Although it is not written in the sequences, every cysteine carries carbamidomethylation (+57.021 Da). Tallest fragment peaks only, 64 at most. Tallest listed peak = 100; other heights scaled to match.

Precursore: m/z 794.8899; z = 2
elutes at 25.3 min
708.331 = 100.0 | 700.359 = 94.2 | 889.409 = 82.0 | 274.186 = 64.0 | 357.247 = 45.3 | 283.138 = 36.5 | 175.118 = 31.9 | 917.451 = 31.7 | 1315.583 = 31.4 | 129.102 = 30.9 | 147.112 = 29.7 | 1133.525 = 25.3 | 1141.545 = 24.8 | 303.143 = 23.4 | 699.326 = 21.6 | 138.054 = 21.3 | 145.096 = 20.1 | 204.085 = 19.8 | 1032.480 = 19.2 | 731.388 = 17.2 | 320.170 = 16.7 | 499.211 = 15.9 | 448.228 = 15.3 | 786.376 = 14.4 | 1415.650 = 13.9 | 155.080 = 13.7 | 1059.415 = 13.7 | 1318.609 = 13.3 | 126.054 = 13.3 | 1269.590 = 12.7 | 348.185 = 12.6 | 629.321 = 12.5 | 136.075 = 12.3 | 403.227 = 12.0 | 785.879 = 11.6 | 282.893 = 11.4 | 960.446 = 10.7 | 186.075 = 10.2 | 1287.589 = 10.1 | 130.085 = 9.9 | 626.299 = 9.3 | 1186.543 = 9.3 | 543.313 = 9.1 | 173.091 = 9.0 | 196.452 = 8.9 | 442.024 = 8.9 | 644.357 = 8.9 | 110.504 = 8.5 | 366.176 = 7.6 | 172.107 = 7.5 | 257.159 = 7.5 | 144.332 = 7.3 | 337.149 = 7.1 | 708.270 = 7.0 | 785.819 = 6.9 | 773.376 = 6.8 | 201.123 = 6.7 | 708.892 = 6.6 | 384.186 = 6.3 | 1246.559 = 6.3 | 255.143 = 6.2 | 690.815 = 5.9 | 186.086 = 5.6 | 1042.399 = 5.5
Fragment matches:
y1+	175.118
y2+	274.186
y3+	403.227
y5+	629.321
y6+	700.359
y10+	1141.545
y11+	1269.590
b2+	320.170
b3+	448.228
b7+	889.409
b8+	960.446
b10+	1186.543
b11+	1315.583
y2-NH3+	257.159
y11-H2O++	626.299
b2-NH3+	303.143
a11+	1287.589
precursor-H2O++	785.879
precursor-NH3++	786.376
imm Y	136.075
Proposed peptides:
- YRQPTQDAPEEVR: 0.99
Matched intensity: 42%; Bond coverage: 7 of 12; Species: Sparus aurata; Precursor neutral mass: 1587.765 Da; Order not shown by the fragments: Y1-R2, P4-D7, P9-E10

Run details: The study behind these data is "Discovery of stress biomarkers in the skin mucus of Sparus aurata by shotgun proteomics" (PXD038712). Organism(s): Sparus aurata. The sample: material: skin mucus; treatment: hypoxia. Cleaved with trypsin. Tandem mass spectra were obtained on Q Exactive.